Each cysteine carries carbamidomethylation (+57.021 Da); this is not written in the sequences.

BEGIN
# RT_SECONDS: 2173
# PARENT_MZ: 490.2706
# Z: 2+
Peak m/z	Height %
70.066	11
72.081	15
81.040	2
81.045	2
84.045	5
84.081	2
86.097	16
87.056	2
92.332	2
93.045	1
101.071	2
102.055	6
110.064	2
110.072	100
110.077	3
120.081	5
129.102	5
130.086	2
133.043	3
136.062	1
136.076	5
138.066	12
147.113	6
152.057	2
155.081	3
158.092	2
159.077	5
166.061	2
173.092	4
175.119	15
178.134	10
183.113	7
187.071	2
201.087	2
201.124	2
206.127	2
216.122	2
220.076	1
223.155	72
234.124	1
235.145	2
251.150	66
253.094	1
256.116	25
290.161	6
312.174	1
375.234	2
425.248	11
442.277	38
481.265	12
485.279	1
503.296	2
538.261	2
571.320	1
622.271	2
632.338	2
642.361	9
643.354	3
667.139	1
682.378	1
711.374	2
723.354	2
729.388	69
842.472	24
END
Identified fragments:
  110.072 H immonium
  223.155 a(2)
  729.388 y(7)
  251.150 b(2)
  442.277 y(4)
  842.472 y(8)
  86.097 L/I immonium
  175.119 y(1)
  481.265 prec-H2O^2
  425.248 y(4)-NH3
  70.066 P immonium
  642.361 y(6)
  183.113 int LS-H2O
  102.055 E immonium
  159.077 int SA
  84.045 E-H2O immonium
  173.092 int AE-CO
  155.081 int PG
  538.261 b(5)
  201.087 int AE
  201.124 int LS
  158.092 y(1)-NH3
  711.374 y(7)-H2O
  571.320 y(5)
Sequence: HLSAEPGLR, probability 0.99
PTMs: none | Share of listed intensity explained: 77% | Protein: Lipase maturation factor 2 (Lmf2, Q8C3X8) | Residues whose order the peaks leave open: P6-L8

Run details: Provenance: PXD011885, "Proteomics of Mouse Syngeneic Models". In terms of species, the sample is from Mus musculus. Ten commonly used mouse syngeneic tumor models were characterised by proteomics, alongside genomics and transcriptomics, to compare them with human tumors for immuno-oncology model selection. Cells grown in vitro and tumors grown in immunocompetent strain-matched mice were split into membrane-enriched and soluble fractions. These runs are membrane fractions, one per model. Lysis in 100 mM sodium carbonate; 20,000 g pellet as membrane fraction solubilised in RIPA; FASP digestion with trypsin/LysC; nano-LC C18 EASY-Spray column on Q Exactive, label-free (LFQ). Experimental condition: strain: 4T1; tumor type: breast cancer; extract: membrane-enriched fraction. Digestion enzyme: trypsin. Instrument: Q Exactive, HCD.